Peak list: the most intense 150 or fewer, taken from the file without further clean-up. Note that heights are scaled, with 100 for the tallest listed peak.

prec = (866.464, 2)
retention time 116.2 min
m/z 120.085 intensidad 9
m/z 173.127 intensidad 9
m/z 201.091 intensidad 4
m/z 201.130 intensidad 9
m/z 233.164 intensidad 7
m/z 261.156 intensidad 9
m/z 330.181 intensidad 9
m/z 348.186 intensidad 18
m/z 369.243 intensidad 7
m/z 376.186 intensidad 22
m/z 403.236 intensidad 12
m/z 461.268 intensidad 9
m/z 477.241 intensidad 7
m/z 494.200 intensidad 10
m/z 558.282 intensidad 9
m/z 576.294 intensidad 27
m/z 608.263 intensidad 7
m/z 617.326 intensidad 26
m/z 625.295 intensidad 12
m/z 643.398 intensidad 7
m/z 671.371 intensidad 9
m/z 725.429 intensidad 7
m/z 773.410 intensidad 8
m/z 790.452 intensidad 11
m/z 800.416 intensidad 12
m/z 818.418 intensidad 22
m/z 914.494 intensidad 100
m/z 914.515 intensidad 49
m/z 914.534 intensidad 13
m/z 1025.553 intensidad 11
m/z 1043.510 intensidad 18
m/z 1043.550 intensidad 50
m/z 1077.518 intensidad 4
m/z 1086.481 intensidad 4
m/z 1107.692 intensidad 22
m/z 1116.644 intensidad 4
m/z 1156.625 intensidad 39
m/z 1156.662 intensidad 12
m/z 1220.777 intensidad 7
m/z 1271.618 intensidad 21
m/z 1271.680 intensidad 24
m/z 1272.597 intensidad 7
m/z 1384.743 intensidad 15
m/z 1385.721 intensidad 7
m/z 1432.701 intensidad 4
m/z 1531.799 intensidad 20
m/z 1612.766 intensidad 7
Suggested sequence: TVFIDLEPTVVDEVR
Est. probability: 99%
Elemental formula: C78H126N18O26
Calculated mass: 1730.9091 Da
Share of listed intensity explained: 56%
Cleavages seen: 8 of 14
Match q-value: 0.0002
Observed mass: 1730.913 Da
Order not shown by the fragments: T1-V2, P8-V10, V11-D12, E13-R15
Peaks accounted for:
- 914.494: y(8)+
- 1043.550: y(9)+
- 1156.625: y(10)+
- 576.294: b(5)+
- 617.326: y(5)+
- 376.186: internal FID
- 818.418: b(7)+
- 1531.799: y(13)+
- 348.186: b(3)+
- 1384.743: y(12)+
- 800.416: b(7)-H2O+
- 403.236: y(3)+
- 461.268: b(4)+
- 330.181: b(3)-H2O+
- 173.127: a(2)+
- 558.282: b(5)-H2O+
- 671.371: b(6)-H2O+

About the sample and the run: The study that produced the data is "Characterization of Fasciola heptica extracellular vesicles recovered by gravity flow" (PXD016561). Derived from Fasciola hepatica. Conditions of this sample: material: extracellular vesicles from excretory-secretory products; time: adult stage, 5 h culture; extract: gravity flow dialysis isolation. The protease here was trypsin.